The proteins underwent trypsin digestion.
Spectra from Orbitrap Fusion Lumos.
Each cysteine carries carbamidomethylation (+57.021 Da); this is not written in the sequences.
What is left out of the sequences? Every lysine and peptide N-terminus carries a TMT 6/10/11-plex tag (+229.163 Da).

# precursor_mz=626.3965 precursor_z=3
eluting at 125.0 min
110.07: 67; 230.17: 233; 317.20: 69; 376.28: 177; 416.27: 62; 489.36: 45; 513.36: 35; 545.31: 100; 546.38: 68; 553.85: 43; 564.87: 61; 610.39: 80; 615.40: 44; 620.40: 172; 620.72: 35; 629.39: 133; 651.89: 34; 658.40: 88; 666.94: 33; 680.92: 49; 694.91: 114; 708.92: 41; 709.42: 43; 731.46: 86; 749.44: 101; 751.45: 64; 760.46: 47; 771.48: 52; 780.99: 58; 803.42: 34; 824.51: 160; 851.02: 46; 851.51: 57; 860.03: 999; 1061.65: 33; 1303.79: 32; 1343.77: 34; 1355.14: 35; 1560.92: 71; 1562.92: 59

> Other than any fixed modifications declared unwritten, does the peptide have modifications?
No modification to report.

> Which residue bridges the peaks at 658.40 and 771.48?
The gap amounts to 113.08; the matching residue is leucine or isoleucine (L/I) at residue mass 113.08.

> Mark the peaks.
376.28  y1
489.36  y2
620.40  y3
749.44  y4
553.85  y5(2+)
610.39  y6(2+)
666.94  y7(2+)
731.46  y8(2+)
780.99  y9(2+)
317.20  b1
416.27  b2
545.31  b3
658.40  b4
771.48  b5
564.87  b6(2+)
629.39  b7(2+)
694.91  b8(2+)
751.45  b9(2+)
620.72  precursor-NH3(3+)
230.17  tag ion

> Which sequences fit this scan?
SVEILKEMIK (very strong)

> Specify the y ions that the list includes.
y1, y2, y3, y4, y5, y6, y7, y8 and y9.

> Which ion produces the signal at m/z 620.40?
That peak, m/z 620.40, is y3: the last 3 residues (MIK), charge 1+.